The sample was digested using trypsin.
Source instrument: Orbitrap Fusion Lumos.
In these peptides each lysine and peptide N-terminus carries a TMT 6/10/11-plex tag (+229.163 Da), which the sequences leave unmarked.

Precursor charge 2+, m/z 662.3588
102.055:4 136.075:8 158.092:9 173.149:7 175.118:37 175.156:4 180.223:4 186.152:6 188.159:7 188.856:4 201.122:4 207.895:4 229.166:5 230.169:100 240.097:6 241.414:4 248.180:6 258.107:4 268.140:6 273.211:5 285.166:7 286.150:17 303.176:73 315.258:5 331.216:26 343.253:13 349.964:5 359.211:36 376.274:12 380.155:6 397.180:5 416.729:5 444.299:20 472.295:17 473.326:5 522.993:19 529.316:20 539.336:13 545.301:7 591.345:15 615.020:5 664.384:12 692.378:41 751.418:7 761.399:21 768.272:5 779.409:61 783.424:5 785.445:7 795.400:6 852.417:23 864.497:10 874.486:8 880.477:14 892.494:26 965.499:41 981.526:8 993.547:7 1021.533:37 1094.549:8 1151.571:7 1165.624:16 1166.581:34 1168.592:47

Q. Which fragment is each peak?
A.
m/z 175.12: y1 +R
m/z 303.18: y2 +Q
m/z 545.30: y4 +LE
m/z 795.40: y6 +YS
m/z 852.42: y7 +G
m/z 965.50: y8 +L
m/z 359.21: b1 +E
m/z 472.30: b2 +L
m/z 529.32: b3 +G
m/z 692.38: b4 +Y
m/z 779.41: b5 +S
m/z 892.49: b6 +L
m/z 1021.53: b7 +E
m/z 158.09: y1-17
m/z 285.17: y2-18
m/z 286.15: y2-17
m/z 761.40: b5-18
m/z 874.49: b6-18
m/z 331.22: a1
m/z 444.30: a2
m/z 664.38: a4
m/z 751.42: a5
m/z 864.50: a6
m/z 993.55: a7
m/z 201.12: int(SL)
m/z 240.10: int(EQ-18)
m/z 258.11: int(EQ)
m/z 102.06: Imm-E
m/z 136.08: Imm-Y
m/z 230.17: whole tag

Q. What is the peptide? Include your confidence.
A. ELGYSLEQR, very high

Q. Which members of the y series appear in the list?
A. y1, y2, y4, y6, y7 and y8.

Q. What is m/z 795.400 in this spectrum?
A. m/z 795.400 is identified as y6, representing the last 6 residues (YSLEQR), charge 1+.

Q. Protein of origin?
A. Histone PARylation factor 1 (HPF1, A0A8C0TAF1), residues 203 to 211.